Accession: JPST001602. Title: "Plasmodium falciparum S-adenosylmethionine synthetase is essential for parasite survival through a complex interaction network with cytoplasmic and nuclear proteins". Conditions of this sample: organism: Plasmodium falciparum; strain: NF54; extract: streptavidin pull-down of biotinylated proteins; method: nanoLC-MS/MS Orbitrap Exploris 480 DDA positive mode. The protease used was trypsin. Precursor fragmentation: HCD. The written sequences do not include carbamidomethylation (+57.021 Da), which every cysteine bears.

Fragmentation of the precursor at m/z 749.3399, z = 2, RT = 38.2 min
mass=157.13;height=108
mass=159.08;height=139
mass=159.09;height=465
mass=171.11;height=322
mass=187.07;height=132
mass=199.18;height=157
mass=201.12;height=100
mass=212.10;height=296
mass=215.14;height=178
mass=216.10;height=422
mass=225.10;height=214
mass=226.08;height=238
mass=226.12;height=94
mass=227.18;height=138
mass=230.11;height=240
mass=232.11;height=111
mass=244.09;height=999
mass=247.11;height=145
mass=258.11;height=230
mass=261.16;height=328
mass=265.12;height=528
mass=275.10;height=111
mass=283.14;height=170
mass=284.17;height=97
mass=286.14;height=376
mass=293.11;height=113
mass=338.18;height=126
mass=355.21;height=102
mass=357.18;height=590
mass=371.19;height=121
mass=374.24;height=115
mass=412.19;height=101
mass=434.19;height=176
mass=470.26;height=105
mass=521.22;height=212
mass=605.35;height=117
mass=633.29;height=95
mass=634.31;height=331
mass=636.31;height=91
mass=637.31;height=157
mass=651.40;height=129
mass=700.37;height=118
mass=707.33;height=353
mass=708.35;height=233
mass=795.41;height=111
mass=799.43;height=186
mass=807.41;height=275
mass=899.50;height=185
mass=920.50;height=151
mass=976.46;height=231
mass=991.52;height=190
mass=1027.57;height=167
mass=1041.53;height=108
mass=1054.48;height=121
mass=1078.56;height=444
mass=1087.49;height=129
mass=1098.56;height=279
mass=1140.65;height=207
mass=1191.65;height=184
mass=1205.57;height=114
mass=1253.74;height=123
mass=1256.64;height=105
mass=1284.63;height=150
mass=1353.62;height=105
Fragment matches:
ion	m/z
a2	265.12
y5	634.31
y8	976.46
y4	521.22
y3	434.19
y9-NH3	1087.49
y10	1205.57
b2	293.11
b2-H2O	275.10
Possible sequences:
1. EYTQDNILSHFM	0.90
Theoretical neutral mass: 1496.6606 Da
Backbone bonds with an ion: 5 of 11
Observed mass: 1496.665 Da
Stretches of unproven order: E1-Y2, T3-Q4, D5-I7, H10-M12